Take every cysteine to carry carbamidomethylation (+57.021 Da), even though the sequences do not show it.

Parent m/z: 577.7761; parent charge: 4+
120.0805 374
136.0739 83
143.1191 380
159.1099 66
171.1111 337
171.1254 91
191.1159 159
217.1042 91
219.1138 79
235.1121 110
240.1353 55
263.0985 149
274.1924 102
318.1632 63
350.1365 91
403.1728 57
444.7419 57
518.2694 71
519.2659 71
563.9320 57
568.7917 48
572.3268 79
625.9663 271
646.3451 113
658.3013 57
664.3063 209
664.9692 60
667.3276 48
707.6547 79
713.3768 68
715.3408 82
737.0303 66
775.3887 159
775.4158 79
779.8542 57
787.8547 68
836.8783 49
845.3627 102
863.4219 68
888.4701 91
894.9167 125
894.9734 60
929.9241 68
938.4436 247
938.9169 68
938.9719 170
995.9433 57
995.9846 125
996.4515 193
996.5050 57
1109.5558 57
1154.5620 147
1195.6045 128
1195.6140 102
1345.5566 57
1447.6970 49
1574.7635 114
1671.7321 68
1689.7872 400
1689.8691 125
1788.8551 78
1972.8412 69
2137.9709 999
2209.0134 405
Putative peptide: VAFDSVDQNHSGYLEKDEVR 99%
Mods: none | Molecular formula: C99H150N28O36 | Calculated mass: 2307.0768 Da | Backbone bonds with an ion: 12 of 19 | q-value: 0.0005 | Protein match: EF hand (X801_04945, A0A1S8WXQ9) | Location: 84-103 | Protein's organism: Opisthorchis viverrini | Measured neutral mass: 2307.075 Da | Order not fixed by the main ion series: Q8-H10, S11-Y13, K16-E18, V19-R20
What each peak is: 274.1924 y2, 646.3451 y5, 775.3887 y6, 888.4701 y7, 444.7419 y7(2+), 1195.6045 y10, 1574.7635 y13, 1689.7872 y14, 563.9320 y14(3+), 1788.8551 y15, 894.9167 y15(2+), 938.4436 y16(2+), 625.9663 y16(3+), 995.9433 y17(2+), 664.3063 y17(3+), 2137.9709 y18, 2209.0134 y19, 171.1111 b2, 715.3408 y12-NH3(2+), 836.8783 y14-NH3(2+), 929.9241 y16-NH3(2+), 845.3627 b8-NH3, 143.1191 a2, 191.1159 int(AF-CO), 219.1138 int(AF), 350.1365 int(FDS), 120.0805 immonium F, 136.0739 immonium Y

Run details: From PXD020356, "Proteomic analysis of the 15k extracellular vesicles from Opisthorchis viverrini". The sample was obtained from Opisthorchis viverrini. Experimental condition: material: extracellular vesicles pelleting at 15,000 g (microvesicles); extract: EV cargo (luminal) proteins. Proteins were cut into peptides with trypsin. Instrument used: TripleTOF 6600.